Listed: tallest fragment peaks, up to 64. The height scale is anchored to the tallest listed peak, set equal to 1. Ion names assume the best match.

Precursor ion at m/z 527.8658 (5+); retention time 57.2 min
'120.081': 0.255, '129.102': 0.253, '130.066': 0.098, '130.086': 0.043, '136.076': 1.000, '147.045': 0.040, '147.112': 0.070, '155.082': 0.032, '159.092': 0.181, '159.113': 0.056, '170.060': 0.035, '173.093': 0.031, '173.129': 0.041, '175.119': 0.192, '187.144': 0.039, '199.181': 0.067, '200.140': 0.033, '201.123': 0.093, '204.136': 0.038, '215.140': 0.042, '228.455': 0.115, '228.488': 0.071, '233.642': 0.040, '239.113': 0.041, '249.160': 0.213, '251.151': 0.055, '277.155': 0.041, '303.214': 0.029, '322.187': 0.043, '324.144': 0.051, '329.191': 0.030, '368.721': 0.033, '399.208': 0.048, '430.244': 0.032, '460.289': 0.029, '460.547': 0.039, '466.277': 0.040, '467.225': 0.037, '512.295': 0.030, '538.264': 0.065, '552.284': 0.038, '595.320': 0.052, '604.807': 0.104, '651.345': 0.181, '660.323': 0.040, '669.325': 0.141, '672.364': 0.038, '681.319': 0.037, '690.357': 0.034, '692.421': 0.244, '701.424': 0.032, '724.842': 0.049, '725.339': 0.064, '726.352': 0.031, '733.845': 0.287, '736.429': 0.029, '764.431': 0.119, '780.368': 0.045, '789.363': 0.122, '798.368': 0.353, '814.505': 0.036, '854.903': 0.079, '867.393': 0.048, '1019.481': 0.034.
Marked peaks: 175.119 = y1; 303.214 = y2; 466.277 = y3; 233.642 = y3(2+); 595.320 = y4; 604.807 = y9(2+); 669.325 = y10(2+); 733.845 = y11(2+); 798.368 = y12(2+); 854.903 = y13(2+); 1019.481 = y16(2+); 277.155 = b2; 552.284 = b14(3+); 660.323 = y10-H2O(2+); 724.842 = y11-H2O(2+); 725.339 = y11-NH3(2+); 789.363 = y12-H2O(2+); 249.160 = a2; 239.113 = int. HT; 251.151 = int. LH; 322.187 = int. ALH; 467.225 = int. LHTD; 136.076 = imm Y
Peptide call: YLALHTDLLEEEARQEEEYKR
Posterior probability: 99%
Alternatives: none found
Cleavages seen: 12 of 20; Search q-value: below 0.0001; Precursor neutral mass: 2634.293 Da; Residues whose order the peaks leave open: Y1-L2, A3-H5, T6-L8, A13-R14, Q15-E17

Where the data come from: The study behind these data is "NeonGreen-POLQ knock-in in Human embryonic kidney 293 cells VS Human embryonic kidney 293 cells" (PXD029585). Origin (species): Homo sapiens. Sample details: strain: HEK-293T; material: nuclear extract; extract: mNeonGreen-Trap immunoprecipitation. Protease for the digest: trypsin. Spectra were acquired by HCD fragmentation; the instrument was Orbitrap Exploris 480.